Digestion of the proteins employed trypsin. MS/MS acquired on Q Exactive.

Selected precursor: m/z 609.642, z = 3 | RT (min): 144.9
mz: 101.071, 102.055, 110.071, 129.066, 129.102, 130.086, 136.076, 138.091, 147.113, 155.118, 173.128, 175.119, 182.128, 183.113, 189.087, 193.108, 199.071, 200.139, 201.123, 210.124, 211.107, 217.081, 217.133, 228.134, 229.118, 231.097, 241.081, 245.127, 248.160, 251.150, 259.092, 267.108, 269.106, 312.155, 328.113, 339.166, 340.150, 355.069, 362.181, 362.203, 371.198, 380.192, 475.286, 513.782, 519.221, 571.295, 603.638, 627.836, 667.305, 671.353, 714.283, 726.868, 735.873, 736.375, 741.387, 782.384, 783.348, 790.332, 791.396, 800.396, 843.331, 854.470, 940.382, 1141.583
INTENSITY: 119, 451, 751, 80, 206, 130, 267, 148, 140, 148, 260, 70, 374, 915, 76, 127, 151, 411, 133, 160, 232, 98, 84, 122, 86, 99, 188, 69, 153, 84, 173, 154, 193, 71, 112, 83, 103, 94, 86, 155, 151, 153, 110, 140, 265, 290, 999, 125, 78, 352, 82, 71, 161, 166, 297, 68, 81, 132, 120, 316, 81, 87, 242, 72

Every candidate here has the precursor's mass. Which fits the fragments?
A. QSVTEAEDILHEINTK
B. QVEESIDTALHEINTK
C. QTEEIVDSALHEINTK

The peptide is QVEESIDTALHEINTK (B). Matched ions (b and y): 7 for A, 15 for B and 7 for C.

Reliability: firm, 99%
Peaks accounted for: 101.071 = a1, 102.055 = imm(E), 110.071 = imm(H), 129.102 = y1-H2O, 130.086 = y1-NH3, 147.113 = y1, 173.128 = SI-CO internal, 183.113 = SI-H2O internal, 189.087 = ES-CO internal, 199.071 = ES-H2O internal, 200.139 = a2, 201.123 = SI internal, 210.124 = b2-H2O, 211.107 = b2-NH3, 217.081 = ES internal, 228.134 = b2, 229.118 = VE internal, 231.097 = EE-CO internal, 241.081 = EE-H2O internal, 248.160 = y2, 251.150 = LH internal, 259.092 = EE internal, 267.108 = HE internal, 339.166 = b3-H2O, 340.150 = b3-NH3, 362.181 = LHE-H2O internal, 362.203 = y3, 371.198 = y6^2, 380.192 = LHE internal, 475.286 = y4, 513.782 = y9^2, 571.295 = y10^2, 603.638 = precursor-H2O^3, 627.836 = y11^2, 671.353 = y12^2, 726.868 = y13-H2O^2, 735.873 = y13^2, 736.375 = y13^2 M+1, 741.387 = y6, 783.348 = b7-H2O, 791.396 = y14-H2O^2, 800.396 = y14^2, 854.470 = y7, 1141.583 = y10